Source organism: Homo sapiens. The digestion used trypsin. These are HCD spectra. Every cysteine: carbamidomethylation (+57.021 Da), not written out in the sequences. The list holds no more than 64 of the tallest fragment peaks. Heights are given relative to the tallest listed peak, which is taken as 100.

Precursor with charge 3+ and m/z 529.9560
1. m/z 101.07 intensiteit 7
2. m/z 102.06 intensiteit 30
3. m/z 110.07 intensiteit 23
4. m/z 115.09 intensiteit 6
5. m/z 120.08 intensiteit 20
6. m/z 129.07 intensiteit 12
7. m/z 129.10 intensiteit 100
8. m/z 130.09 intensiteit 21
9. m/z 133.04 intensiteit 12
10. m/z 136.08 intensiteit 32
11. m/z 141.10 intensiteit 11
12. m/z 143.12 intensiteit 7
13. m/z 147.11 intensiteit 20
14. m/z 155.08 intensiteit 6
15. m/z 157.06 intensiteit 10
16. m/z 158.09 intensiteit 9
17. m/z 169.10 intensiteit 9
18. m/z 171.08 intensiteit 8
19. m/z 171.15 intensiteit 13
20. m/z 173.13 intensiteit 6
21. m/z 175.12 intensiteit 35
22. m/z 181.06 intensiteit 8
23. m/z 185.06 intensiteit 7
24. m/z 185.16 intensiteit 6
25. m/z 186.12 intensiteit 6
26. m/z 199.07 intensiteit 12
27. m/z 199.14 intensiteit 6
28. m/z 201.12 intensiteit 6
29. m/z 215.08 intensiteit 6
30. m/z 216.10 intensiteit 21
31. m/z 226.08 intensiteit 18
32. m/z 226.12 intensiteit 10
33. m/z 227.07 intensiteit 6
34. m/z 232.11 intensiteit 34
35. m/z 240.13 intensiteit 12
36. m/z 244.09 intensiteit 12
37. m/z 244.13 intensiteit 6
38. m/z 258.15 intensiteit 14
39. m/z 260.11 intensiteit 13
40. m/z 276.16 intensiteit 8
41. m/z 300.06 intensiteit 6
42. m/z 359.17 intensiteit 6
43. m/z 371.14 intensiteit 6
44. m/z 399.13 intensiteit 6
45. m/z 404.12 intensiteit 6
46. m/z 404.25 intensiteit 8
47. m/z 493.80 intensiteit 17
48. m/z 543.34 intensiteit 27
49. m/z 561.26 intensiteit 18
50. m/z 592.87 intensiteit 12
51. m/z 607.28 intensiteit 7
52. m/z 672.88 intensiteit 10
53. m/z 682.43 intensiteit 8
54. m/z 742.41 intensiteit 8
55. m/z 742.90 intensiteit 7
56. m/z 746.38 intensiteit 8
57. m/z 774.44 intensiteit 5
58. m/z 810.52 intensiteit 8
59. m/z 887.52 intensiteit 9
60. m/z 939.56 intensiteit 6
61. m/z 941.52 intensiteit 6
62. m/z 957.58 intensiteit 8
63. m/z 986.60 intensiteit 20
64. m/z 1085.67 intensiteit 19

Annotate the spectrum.
129.10 → y(1)-H2O
102.06 → immonium E
543.34 → y(9)++
130.09 → y(1)-NH3
216.10 → a(2)
147.11 → y(1)
986.60 → y(8)
1085.67 → y(9)
226.08 → b(2)-H2O
493.80 → y(8)++
258.15 → y(2)-H2O
133.04 → immonium C(cam)
244.09 → b(2)
592.87 → y(10)++
672.88 → y(11)++
887.52 → y(7)
276.16 → y(2)
404.25 → y(3)
227.07 → b(2)-NH3
359.17 → int. CVV
404.12 → b(3)
774.44 → y(6)

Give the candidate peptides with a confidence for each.
1. NECVVVIRVDKEK	0.99

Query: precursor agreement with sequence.
theoretical_mz=529.9556; error=+0.7 ppm.

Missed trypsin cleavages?
2 skipped, after R8 and K11.

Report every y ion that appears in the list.
y1, y2, y3, y6, y7, y8, y9, y10 and y11.

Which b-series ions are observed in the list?
b2 and b3.